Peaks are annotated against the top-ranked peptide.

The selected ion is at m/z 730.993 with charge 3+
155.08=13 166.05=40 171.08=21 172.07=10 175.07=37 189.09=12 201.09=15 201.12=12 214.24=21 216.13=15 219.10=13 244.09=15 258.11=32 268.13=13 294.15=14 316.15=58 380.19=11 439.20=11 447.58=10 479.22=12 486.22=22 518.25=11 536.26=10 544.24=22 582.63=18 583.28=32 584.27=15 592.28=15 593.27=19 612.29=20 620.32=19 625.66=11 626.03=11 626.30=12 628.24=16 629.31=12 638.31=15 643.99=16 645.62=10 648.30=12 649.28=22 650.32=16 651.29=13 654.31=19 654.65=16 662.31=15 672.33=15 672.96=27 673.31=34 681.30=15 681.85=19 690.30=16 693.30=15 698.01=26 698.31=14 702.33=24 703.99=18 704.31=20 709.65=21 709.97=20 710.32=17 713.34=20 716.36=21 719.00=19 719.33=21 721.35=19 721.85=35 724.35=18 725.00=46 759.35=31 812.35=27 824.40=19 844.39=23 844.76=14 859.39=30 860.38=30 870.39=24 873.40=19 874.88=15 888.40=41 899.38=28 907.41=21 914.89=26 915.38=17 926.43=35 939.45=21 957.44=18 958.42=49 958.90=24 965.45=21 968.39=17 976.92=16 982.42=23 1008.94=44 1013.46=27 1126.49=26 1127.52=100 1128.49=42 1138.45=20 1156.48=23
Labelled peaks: y1+ (166.05); b2+ (175.07); b3-H2O+ (258.11); y2+ (294.15); y6++ (380.19); y3-H2O+ (439.20); y8++ (518.25); y4+ (544.24); y10++ (612.29); y5+ (672.33); y17+++ (672.96); y12++ (698.31); parent-H2O+++ (725.00); y7-H2O+ (870.39); y7+ (888.40); y16-CH4SO++ (926.43); y16++ (958.42); b9+ (968.39); y17++ (1008.94); b18++ (1013.46); a11+ (1128.49); b11+ (1156.48)
Putative IDs:
  SSTSYNRGDSTFESKSYKM[+15.9949] [very strong]
Modified residues: oxidation on M19
Elemental formula: C91H139N25O36S
Monoisotopic mass: 2189.9535 Da
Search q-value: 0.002
Protein: Fibrinogen alpha chain (FGA, P02671)
Protein's organism: Homo sapiens

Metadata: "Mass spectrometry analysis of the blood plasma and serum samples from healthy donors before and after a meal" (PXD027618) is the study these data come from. Sample organism: Homo sapiens. Healthy donors gave serum before a meal and 3, 5, 7 and 9 h after a meal to follow how microbiota-derived (non-human) peptides in the bloodstream change over time after food intake. Serum peptidomes were searched against a combined human and human-microbiota protein database. Experimental condition: material: blood serum; clinical group: healthy; extract: endogenous peptides (below 10 kDa ultrafiltrate, C18 desalted). The samples were not digested with a protease. The instrument in this experiment was Q Exactive HF.